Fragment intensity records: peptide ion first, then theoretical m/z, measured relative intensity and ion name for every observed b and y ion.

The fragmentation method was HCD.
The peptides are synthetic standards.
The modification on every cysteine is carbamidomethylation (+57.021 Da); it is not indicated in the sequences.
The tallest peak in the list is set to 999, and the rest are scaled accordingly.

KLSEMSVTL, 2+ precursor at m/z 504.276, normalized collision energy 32
132.102: 699 <y(1)+>
233.150: 999 <y(2)+>
242.186: 40 <b(2)+>
329.218: 40 <b(3)+>
338.670: 20 <b(6)++>
438.728: 90 <b(8)++>
458.261: 80 <b(4)+>
589.301: 150 <b(5)+>
676.333: 380 <b(6)+>
775.402: 450 <b(7)+>
876.450: 200 <b(8)+>

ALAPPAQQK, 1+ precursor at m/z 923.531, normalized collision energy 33
185.128: 30 <b(2)+>
256.166: 30 <b(3)+>
275.171: 20 <y(2)+>
353.218: 20 <b(4)+>
403.230: 30 <y(3)+>
450.271: 20 <b(5)+>
474.267: 20 <y(4)+>
521.308: 10 <b(6)+>
571.320: 140 <y(5)+>
649.367: 50 <b(7)+>
668.373: 999 <y(6)+>
739.410: 110 <y(7)+>
777.425: 20 <b(8)+>

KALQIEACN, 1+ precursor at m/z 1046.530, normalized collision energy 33
200.139: 144 <b(2)+>
293.091: 533 <y(2)+>
313.223: 389 <b(3)+>
364.129: 200 <y(3)+>
441.282: 555 <b(4)+>
493.171: 111 <y(4)+>
554.366: 999 <b(5)+>
606.255: 100 <y(5)+>
683.409: 766 <b(6)+>
734.314: 100 <y(6)+>
754.446: 677 <b(7)+>
914.476: 366 <b(8)+>

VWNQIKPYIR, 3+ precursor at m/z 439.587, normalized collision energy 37
175.119: 210 <y(1)+>
274.663: 30 <y(4)++>
286.155: 70 <b(2)+>
288.203: 50 <y(2)+>
338.711: 30 <y(5)++>
451.266: 100 <y(3)+>
459.282: 10 <y(7)++>
516.303: 50 <y(8)++>
548.319: 999 <y(4)+>
609.343: 10 <y(9)++>
676.414: 410 <y(5)+>
789.498: 280 <y(6)+>
917.557: 100 <y(7)+>
1031.600: 60 <y(8)+>

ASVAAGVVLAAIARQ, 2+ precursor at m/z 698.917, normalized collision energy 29
147.076: 190 <y(1)+>
159.076: 30 <b(2)+>
258.145: 250 <b(3)+>
303.178: 110 <y(2)+>
329.182: 310 <b(4)+>
374.215: 210 <y(3)+>
400.219: 120 <b(5)+>
457.241: 120 <b(6)+>
487.299: 220 <y(4)+>
556.309: 180 <b(7)+>
558.336: 390 <y(5)+>
629.373: 559 <y(6)+>
655.377: 100 <b(8)+>
742.457: 639 <y(7)+>
768.461: 50 <b(9)+>
839.499: 40 <b(10)+>
841.525: 999 <y(8)+>
910.536: 40 <b(11)+>
940.594: 220 <y(9)+>
997.615: 899 <y(10)+>
1023.620: 10 <b(12)+>
1068.652: 460 <y(11)+>
1139.690: 210 <y(12)+>
1238.758: 10 <y(13)+>
1250.758: 70 <b(14)+>

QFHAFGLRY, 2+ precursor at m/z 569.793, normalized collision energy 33
182.081: 60 <y(1)+>
276.134: 50 <b(2)+>
338.182: 40 <y(2)+>
413.193: 130 <b(3)+>
432.230: 599 <y(7)++>
451.266: 40 <y(3)+>
479.256: 170 <b(8)++>
484.230: 20 <b(4)+>
505.764: 60 <y(8)++>
508.288: 260 <y(4)+>
655.356: 669 <y(5)+>
726.393: 999 <y(6)+>
863.452: 679 <y(7)+>
1010.521: 30 <y(8)+>

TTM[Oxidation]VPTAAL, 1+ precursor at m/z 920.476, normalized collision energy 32
132.102: 20 <y(1)+>
203.139: 50 <y(2)+>
274.176: 70 <y(3)+>
350.138: 480 <b(3)+>
375.224: 60 <y(4)+>
449.206: 170 <b(4)+>
472.277: 999 <y(5)+>
546.259: 30 <b(5)+>
571.345: 100 <y(6)+>
718.344: 60 <b(7)+>
789.381: 50 <b(8)+>